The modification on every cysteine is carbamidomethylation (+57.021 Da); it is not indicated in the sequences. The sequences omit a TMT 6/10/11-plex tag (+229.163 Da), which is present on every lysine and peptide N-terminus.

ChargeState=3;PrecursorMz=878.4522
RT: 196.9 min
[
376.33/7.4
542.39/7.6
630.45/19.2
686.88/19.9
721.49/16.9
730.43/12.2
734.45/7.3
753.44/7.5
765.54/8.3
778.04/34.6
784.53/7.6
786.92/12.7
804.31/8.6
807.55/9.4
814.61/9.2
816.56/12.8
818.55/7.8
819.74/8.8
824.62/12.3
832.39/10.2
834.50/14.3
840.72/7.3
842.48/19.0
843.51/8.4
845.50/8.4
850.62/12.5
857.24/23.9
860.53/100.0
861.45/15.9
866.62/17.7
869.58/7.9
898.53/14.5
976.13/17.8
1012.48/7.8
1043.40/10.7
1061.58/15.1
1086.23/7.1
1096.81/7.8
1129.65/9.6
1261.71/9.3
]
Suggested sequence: YLDLFTNYISLYNTCM(+15.99)K - high, 90%
PTMs: oxidation on M16
Calculated monoisotopic mass: 2632.3323 Da
Share of listed intensity explained: 37%
Cleavages seen: 10 of 16
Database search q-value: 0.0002
Protein match: ER lumen protein-retaining receptor 1 (Kdelr1, Q99JH8)
Location: 48-64
Precursor neutral mass: 2632.335 Da
Stretches of unproven order: Y1-L4, F5-N7, C15-M16
Peak annotations: {"y1": 376.33, "b8^2+": 630.45, "b9^2+": 686.88, "b10-H2O^2+": 721.49, "b10^2+": 730.43, "b4": 734.45, "b11-H2O^2+": 778.04, "y4": 784.53, "b11^2+": 786.92, "y5": 898.53, "b14^2+": 976.13, "y6": 1061.58, "b7": 1096.81, "b16^2+": 1129.65, "y8": 1261.71}

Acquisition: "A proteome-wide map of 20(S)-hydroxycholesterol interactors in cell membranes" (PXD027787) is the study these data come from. Sample from Mus musculus. Conditions of this sample: strain: NIH3T3; material: cell lysate; extract: biotinylated 20(S)-hydroxycholesterol probe pulldown; method: TMT10plex labelling, real-time search. The peptides result from digestion with trypsin. Note that fragmentation was by CID. Low-resolution MS/MS; allow 0.5 m/z on fragment masses.